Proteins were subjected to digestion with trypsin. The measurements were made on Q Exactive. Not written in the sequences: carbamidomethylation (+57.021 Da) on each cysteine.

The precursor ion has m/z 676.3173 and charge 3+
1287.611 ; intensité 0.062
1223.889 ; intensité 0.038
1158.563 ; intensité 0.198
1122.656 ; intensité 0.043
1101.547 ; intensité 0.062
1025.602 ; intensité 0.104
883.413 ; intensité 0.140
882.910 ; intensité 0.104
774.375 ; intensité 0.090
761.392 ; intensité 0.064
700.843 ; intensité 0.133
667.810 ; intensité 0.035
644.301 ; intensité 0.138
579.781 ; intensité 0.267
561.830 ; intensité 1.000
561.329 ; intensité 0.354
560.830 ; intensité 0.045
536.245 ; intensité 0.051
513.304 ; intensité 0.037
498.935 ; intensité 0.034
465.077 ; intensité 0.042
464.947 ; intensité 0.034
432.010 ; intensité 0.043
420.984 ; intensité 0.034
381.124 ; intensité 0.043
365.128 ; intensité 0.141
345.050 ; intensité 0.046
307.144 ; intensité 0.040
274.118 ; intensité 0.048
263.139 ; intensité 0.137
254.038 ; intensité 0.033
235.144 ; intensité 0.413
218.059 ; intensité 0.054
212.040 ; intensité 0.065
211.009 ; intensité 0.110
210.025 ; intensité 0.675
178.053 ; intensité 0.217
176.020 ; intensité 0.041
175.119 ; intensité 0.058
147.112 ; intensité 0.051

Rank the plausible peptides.
VYGCFLEGPENPKSAACK, probability 99%

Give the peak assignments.
147.112 [y_1], 307.144 [y_2], 536.245 [y_5], 761.392 [y_7], 1101.547 [y_10], 1158.563 [y_11], 579.781 [y_11^2], 1287.611 [y_12], 644.301 [y_12^2], 700.843 [y_13^2], 774.375 [y_14^2], 882.910 [y_16^2], 263.139 [b_2], 235.144 [a_2], 365.128 [internal GCF], 381.124 [internal YGC], 883.413 [y_16^2 iso1]

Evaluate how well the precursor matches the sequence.
By calculation the m/z is 676.3169, which means an error of +0.6 ppm.

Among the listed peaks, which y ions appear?
y1, y2, y5, y7, y10, y11, y12, y13, y14 and y16.

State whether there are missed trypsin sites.
1 altogether: after K13.

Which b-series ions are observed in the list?
b2.